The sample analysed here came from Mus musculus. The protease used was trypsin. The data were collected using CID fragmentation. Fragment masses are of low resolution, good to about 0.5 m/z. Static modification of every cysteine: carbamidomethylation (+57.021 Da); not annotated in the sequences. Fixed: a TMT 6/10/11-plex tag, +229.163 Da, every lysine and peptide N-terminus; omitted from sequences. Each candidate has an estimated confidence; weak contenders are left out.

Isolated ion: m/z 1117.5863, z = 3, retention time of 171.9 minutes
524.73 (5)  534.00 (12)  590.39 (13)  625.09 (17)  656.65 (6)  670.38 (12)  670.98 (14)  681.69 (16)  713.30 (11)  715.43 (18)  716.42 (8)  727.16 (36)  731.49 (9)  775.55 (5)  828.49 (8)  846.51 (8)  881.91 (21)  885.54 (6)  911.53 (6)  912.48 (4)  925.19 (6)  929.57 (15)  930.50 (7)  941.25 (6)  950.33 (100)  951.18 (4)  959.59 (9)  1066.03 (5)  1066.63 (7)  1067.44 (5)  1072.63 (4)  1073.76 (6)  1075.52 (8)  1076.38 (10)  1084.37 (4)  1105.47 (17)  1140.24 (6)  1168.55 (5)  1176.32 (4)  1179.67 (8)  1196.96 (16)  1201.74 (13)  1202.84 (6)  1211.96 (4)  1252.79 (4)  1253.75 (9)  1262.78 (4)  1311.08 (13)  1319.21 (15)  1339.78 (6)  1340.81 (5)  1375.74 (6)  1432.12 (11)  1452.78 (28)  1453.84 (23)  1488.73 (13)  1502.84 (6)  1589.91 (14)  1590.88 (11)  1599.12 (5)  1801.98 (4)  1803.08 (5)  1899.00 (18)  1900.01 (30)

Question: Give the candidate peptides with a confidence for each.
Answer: EAGLDITHICLPPDSGEDEIIDEILK
ID confidence: 0.99
Runners-up: none in contention

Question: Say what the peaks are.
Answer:
mz,ion
731.49,y4
846.51,y5
959.59,y6
1072.63,y7
1201.74,y8
1502.84,y11
1589.91,y12
1801.98,y14
1899.00,y15
950.33,y15^2
715.43,b5
828.49,b6
929.57,b7
1066.63,b8
534.00,b8^2
1179.67,b9
590.39,b9^2
1339.78,b10
670.38,b10^2
1452.78,b11
727.16,b11^2
775.55,b12^2
881.91,b14^2
925.19,b15^2
1075.52,b18^2
1140.24,b19^2
1196.96,b20^2
1311.08,b22^2
1488.73,b25^2
911.53,b7-18
716.42,b5 iso1
912.48,b7-18 iso1
930.50,b7 iso1
1067.44,b8 iso1
1202.84,y8 iso1
1340.81,b10 iso1
1453.84,b11 iso1
1590.88,y12 iso1
1803.08,y14 iso1

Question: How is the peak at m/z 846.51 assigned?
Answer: Peak at m/z 846.51, assigned y5: the last 5 residues (DEILK), charge 1+.

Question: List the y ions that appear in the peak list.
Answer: y4, y5, y6, y7, y8, y11, y12, y14 and y15.